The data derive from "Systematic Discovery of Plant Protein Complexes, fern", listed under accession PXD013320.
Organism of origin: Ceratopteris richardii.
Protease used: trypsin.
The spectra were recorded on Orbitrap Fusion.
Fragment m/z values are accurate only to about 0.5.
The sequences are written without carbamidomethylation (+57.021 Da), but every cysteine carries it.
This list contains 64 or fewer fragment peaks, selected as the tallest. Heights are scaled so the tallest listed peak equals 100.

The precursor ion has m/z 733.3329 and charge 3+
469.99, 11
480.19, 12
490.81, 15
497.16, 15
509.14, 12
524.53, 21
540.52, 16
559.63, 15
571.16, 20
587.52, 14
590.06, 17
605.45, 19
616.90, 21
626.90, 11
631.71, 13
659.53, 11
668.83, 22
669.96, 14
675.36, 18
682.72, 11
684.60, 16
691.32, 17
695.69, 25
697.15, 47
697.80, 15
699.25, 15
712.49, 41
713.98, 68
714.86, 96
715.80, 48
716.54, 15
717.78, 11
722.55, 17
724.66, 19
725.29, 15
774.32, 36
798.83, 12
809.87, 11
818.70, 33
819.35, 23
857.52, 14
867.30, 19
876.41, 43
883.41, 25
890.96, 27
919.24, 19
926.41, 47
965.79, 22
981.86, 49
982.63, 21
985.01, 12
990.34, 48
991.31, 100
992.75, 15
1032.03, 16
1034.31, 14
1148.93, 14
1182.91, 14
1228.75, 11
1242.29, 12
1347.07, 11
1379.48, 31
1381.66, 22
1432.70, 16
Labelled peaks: {"y18^2": 990.34, "y17^2": 926.41, "y16^2": 876.41, "b12^2": 712.49, "y8": 774.32, "y15^2": 818.70, "y13": 1379.48, "b7": 819.35, "b6": 691.32, "y7-18": 699.25, "b11^2": 631.71, "b14^2": 798.83, "b9^2": 509.14}
Sequence: AM[Oxidation]EVDEKPTEDYGDIGGLDK (very strong)
Chemical formula: C92H144N22O38S
Precursor error: +1.6 ppm
Backbone bonds with an ion: 10 of 19
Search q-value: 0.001
From protein: AAA+ ATPase domain-containing protein (KP509_14G077800, A0A8T2TGL0)
Location: 207-226
Taxon: Ceratopteris richardii
Measured neutral mass: 2196.977 Da
Order taken from the database: A1-M2, P8-T9, E10-D11, G13-D14, I15-K20